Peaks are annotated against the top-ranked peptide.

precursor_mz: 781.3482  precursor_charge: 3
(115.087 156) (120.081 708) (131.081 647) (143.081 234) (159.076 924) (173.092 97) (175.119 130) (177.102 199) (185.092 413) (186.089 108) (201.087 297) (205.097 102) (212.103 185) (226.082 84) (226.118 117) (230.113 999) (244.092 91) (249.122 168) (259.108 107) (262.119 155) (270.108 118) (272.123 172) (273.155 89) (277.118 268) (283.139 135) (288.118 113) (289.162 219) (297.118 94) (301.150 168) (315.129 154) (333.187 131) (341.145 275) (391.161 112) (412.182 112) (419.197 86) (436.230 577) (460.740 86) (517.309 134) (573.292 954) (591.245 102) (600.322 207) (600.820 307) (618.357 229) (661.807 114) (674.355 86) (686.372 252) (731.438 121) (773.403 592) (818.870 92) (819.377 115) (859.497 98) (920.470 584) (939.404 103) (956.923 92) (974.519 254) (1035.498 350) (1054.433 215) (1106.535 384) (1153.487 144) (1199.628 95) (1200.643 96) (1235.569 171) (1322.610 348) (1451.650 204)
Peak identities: 175.119 is y1 +R | 289.162 is y2 +N | 436.230 is y3 +F | 573.292 is y4 +H | 686.372 is y5 +I | 773.403 is y6 +S | 920.470 is y7 +F | 460.740 is y7^2+ | 1035.498 is y8 +D | 1106.535 is y9 +A | 1235.569 is y10 +E | 1322.610 is y11 +S | 661.807 is y11^2+ | 1451.650 is y12 +E | 818.870 is y14^2+ +NA | 956.923 is y16^2+ +FE | 159.076 is b2 +SA | 230.113 is b3 +A | 301.150 is b4 +A | 212.103 is b3-H2O | 283.139 is b4-H2O | 412.182 is b5-H2O | 131.081 is a2 | 273.155 is a4 | 115.087 is int AA-CO | 143.081 is int AA | 173.092 is int AE-CO | 186.089 is int NA | 201.087 is int AE | 226.082 is int EN-H2O | 244.092 is int EN | 249.122 is int EF-CO | 259.108 is int EF-H2O | 262.119 is int FN | 270.108 is int AES-H2O | 272.123 is int AAE | 277.118 is int EF | 288.118 is int AES | 297.118 is int ENA-H2O | 315.129 is int ENA | 391.161 is int FEN | 120.081 is immonium F | 819.377 is y14^2+ M+1
Top candidate: SAAAEFENAESEADFSIHFNR, very high, 99%
Calculated mass: 2341.0247 Da
Intensity explained: 77%
Backbone bonds with an ion: 17 of 20
Order taken from the database: S1-A2, F6-E7, N8-A9

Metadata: Species: Homo sapiens. The fragmentation method was HCD.